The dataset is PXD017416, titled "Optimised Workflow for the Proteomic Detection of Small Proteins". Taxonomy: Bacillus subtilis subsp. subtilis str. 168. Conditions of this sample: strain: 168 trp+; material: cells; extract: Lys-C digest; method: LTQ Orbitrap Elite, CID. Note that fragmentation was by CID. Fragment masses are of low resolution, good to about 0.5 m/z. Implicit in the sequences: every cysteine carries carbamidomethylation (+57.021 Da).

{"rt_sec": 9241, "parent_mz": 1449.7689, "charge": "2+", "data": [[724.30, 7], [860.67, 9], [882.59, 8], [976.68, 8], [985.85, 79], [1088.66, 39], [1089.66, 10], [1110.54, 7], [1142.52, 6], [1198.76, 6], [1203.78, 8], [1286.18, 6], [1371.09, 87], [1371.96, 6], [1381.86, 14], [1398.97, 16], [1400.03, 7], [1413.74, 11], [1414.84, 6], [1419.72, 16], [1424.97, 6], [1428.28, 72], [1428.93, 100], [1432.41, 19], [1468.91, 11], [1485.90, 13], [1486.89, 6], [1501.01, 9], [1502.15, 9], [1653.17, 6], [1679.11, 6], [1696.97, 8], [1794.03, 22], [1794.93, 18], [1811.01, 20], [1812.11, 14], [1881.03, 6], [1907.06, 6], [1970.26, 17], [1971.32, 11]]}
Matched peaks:
y8 860.67
y18-H2O++ 976.68
y18++ 985.85
y10 1088.66
y10 M+1 1089.66
y21++ 1142.52
b11 1198.76
y11 1203.78
y24++ 1286.18
y26++ 1371.09
b13-NH3 1381.86
b13 1398.97
b13 M+1 1400.03
y13 1413.74
y13 M+1 1414.84
b14-NH3 1468.91
b14 1485.90
b14 M+1 1486.89
y14 1501.01
y14 M+1 1502.15
b16-NH3 1679.11
b17-NH3 1794.03
b17-NH3 M+1 1794.93
b17 1811.01
b17 M+1 1812.11
b18-NH3 1907.06
y18 1970.26
y18 M+1 1971.32
Call: (carb)-DGISAEVVDLRTVSPLDIDTIIASVEK
How sure: speculative
Other contenders: none
Observed mass: 2897.523 Da